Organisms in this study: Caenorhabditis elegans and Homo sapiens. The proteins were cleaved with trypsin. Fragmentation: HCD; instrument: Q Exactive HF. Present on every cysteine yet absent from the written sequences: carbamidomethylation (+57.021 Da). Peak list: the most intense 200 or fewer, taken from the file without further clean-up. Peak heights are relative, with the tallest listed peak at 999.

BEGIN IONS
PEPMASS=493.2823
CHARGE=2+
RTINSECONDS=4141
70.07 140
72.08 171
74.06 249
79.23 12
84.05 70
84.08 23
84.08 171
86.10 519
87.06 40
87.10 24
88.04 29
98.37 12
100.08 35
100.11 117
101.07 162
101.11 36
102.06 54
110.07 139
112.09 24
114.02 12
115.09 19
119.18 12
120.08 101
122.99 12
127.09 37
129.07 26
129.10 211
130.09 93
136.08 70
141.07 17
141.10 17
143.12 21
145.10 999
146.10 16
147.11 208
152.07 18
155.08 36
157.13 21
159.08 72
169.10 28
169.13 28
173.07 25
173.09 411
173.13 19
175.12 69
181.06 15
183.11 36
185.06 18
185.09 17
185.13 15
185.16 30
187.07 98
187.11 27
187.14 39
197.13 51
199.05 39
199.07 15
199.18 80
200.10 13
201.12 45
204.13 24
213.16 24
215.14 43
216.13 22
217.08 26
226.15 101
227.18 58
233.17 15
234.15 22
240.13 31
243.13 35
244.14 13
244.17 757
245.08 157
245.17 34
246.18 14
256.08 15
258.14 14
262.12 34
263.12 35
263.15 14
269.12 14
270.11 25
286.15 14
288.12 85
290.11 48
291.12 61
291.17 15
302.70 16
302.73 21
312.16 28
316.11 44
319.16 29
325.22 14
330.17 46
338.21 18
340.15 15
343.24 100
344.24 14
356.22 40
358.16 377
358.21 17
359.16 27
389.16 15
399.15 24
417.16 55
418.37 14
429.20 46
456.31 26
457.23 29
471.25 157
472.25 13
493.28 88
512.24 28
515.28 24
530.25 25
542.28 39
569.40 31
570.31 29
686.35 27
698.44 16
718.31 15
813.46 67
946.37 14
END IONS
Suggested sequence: TADEIIVPK, probability 99%
Intensity explained: 74%
Cleavages seen: 7 of 8
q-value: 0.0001
Protein: Low-density lipoprotein receptor-related protein (lrp-1, Q04833)
Taxon: Caenorhabditis elegans
Matched peaks: [(145.10, "a2"), (244.17, "y2"), (86.10, "imm L/I"), (173.09, "b2"), (358.16, "int DEI"), (74.06, "a1"), (129.10, "y1-H2O"), (147.11, "y1"), (72.08, "imm V"), (84.08, "imm K-NH3"), (245.08, "int DE"), (471.25, "int DEII"), (70.07, "imm P"), (226.15, "y2-H2O"), (343.24, "y3"), (187.07, "int AD"), (130.09, "y1-NH3"), (288.12, "b3"), (199.18, "int II-CO"), (159.08, "int AD-CO"), (84.05, "imm E-H2O"), (813.46, "y7"), (227.18, "int II"), (417.16, "b4"), (102.06, "imm E"), (197.13, "int VP"), (429.20, "int ADEI"), (316.11, "int ADE"), (215.14, "int EI-CO"), (356.22, "int EII"), (101.11, "imm K"), (155.08, "b2-H2O"), (243.13, "int EI"), (245.17, "y2 13C"), (569.40, "y5"), (185.16, "int IV-CO"), (88.04, "imm D"), (169.13, "int VP-CO"), (512.24, "b5-H2O"), (359.16, "int DEI 13C"), (217.08, "int DE-CO"), (456.31, "y4"), (270.11, "b3-H2O"), (530.25, "b5"), (213.16, "int IV"), (87.10, "imm L/I 13C"), (399.15, "b4-H2O"), (338.21, "int EII-H2O"), (146.10, "a2 13C"), (698.44, "y6"), (340.15, "int DEI-H2O"), (344.24, "y3 13C"), (325.22, "y3-H2O"), (472.25, "int DEII 13C")]